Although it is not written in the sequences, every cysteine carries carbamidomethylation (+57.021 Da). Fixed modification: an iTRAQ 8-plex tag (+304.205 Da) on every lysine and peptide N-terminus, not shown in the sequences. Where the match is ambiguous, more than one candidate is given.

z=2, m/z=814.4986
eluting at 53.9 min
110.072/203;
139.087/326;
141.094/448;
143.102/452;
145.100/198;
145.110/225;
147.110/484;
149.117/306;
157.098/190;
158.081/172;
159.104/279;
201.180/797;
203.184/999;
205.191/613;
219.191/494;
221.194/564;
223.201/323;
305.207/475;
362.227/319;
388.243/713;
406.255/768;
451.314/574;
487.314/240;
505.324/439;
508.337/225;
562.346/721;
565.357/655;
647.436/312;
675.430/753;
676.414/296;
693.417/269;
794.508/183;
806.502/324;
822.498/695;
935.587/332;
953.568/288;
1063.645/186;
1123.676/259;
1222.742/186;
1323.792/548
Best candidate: TVGLFLQGGK
P(correct): 99%
Could also be: nothing close
Formula: C61[13C]14H126N18[15N]2O19
Theoretical neutral mass: 1626.9919 Da
Share of listed intensity explained: 45%
Bonds covered: 9 of 9
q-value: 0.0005
Neutral mass: 1626.983 Da
Marked peaks: {"451.314": "y1", "508.337": "y2", "565.357": "y3", "693.417": "y4", "806.502": "y5", "953.568": "y6", "1123.676": "y8", "1222.742": "y9", "406.255": "b1", "505.324": "b2", "562.346": "b3", "675.430": "b4", "822.498": "b5", "935.587": "b6", "1063.645": "b7", "487.314": "b2-H2O", "647.436": "a4", "794.508": "a5", "157.098": "internal VG"}

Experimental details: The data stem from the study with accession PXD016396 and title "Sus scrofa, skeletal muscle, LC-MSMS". Species sampled: Sus scrofa domesticus. Sample details: run type: fraction series; strain: Duroc x Landrace x Large White crossbred; material: longissimus dorsi skeletal muscle; multiplexed diets: control (1.31% lysine), lysine deficiency (0.83% lysine), lysine rescue, pooled reference; fraction: 10. Cleavage enzyme: trypsin. Which instrument and fragmentation? Orbitrap Fusion and HCD.